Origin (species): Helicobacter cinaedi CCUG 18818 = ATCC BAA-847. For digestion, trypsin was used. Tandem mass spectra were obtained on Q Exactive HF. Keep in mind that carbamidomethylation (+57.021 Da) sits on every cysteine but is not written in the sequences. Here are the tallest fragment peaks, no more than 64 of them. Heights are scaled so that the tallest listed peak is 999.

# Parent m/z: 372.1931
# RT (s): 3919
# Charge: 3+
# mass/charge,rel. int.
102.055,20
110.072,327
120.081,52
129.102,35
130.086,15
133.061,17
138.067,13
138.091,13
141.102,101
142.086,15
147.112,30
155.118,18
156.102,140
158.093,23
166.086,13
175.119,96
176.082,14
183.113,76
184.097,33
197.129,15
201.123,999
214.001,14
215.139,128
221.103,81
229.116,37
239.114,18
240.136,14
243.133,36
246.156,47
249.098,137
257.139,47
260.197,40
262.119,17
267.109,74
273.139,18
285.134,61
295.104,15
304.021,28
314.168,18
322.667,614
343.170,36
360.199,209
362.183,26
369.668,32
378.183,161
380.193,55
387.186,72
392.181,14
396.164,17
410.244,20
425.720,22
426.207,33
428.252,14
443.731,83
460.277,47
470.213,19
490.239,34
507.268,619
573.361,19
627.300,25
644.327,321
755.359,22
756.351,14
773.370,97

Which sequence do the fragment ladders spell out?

The 3+ precursor at m/z 372.1931 corresponds to a neutral mass of 1113.557 Da.

y ladder (C-terminus first), start = water + proton (19.018):
y1 175.119: +156.101 = R
y2 246.156: +71.037 = A
y3 360.199: +114.043 = N
y4 507.268: +147.069 = F
y5 644.327: +137.059 = H
y6 773.370: +129.043 = E
From: last y ion; to: whole peptide (MH+); difference: 341.19 = a stretch that the mass alone does not identify

Putting the steps together: <gap 341.19>EHFNAR. This is not a full sequence.

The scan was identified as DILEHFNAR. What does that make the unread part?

DIL weighs 341.195, for the gap of 341.19.
The peptide's calculated mass is 1113.557 Da.

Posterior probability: 0.99
Matched peaks: {"175.119": "y1", "246.156": "y2", "360.199": "y3", "507.268": "y4", "644.327": "y5", "322.667": "y5(2+)", "773.370": "y6", "387.186": "y6(2+)", "443.731": "y7(2+)", "229.116": "b2", "158.093": "y1-NH3", "343.170": "y3-NH3", "490.239": "y4-NH3", "627.300": "y5-NH3", "426.207": "b7-H2O(2+)", "201.123": "a2", "215.139": "int. LE-CO", "239.114": "int. EH-CO", "243.133": "int. LE", "249.098": "int. EH-H2O", "257.139": "int. HF-CO", "262.119": "int. FN", "267.109": "int. EH", "285.134": "int. HF", "362.183": "int. LEH-H2O", "380.193": "int. LEH", "470.213": "int. HFNA", "102.055": "imm E", "110.072": "imm H", "120.081": "imm F"}